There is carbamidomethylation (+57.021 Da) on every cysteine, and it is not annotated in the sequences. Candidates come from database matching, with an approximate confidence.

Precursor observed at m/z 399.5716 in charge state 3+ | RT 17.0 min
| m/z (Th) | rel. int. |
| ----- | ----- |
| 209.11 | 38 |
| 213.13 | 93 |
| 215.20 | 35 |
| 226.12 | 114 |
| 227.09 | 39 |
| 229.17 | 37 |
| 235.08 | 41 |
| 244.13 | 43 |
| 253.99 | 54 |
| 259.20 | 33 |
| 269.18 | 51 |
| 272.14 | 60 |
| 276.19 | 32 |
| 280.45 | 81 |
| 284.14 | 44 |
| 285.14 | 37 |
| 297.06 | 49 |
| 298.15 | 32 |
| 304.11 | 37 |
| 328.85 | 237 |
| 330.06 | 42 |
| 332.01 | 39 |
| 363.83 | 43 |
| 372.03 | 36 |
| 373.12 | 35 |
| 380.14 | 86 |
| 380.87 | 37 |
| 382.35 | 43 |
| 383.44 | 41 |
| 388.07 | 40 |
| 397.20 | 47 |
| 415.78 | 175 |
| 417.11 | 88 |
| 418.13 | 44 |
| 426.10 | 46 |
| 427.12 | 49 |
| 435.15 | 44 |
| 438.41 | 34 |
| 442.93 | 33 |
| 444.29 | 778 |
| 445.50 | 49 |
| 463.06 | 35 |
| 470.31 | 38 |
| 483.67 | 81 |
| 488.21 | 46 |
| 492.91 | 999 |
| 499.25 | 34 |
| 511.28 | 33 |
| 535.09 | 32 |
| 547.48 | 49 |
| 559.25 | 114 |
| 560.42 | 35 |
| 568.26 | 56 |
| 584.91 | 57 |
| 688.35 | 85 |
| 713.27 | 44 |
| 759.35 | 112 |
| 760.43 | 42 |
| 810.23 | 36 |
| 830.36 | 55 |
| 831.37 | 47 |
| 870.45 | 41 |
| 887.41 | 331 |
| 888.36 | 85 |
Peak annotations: 304.11 y2 +ER, 417.11 y3 +I, 559.25 y4 +K[Methyl], 280.45 y4^2, 688.35 y5 +E, 759.35 y6 +A, 380.14 y6^2, 830.36 y7 +A, 415.78 y7^2, 887.41 y8 +G, 444.29 y8^2, 492.91 y9^2 +P, 328.85 y9^3, 213.13 b2 +VI, 483.67 y9-H2O^2, 560.42 y4 M+1, 760.43 y6 M+1, 888.36 y8 M+1
Putative peptide: VIPGAAEK[Methyl]IER 0.90
Monoisotopic mass: 1195.6925 Da; Mass error: +0.4 ppm; Backbone bonds with an ion: 8 of 10; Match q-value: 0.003; Protein: Septin-2 (SEPTIN2, Q15019); Protein positions: 67-77; Neutral mass: 1195.693 Da; Order not fixed by the main ion series: V1-I2, E10-R11

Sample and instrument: Biological source: Homo sapiens. Peptides were produced with trypsin as the protease. Run on Orbitrap Fusion Lumos, fragmented with HCD. The fragment scans are low resolution (about ±0.5 m/z).